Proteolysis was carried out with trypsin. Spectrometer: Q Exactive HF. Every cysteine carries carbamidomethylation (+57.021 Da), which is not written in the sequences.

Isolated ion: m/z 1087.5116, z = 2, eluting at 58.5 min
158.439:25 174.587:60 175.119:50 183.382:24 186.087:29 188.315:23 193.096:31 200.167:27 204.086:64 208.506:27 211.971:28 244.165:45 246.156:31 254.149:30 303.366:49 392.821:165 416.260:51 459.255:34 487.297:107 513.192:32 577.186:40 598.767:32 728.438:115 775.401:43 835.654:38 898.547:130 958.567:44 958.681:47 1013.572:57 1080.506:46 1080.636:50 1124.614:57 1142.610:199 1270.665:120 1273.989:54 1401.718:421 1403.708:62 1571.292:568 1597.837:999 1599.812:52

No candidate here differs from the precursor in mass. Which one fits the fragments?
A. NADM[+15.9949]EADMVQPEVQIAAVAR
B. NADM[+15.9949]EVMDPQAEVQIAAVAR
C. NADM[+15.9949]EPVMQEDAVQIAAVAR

Result: C, NADM[+15.9949]EPVMQEDAVQIAAVAR.

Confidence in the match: 99%
Assigned peaks: y(1) (175.119), b(2) (186.087), y(2) (246.156), y(4) (416.260), y(5) (487.297), b(5)-CH4SO (513.192), b(5) (577.186), y(7) (728.438), y(9) (898.547), y(10) (1013.572), y(11)-H2O (1124.614), y(11) (1142.610), y(12) (1270.665), y(13) (1401.718), y(15) (1597.837)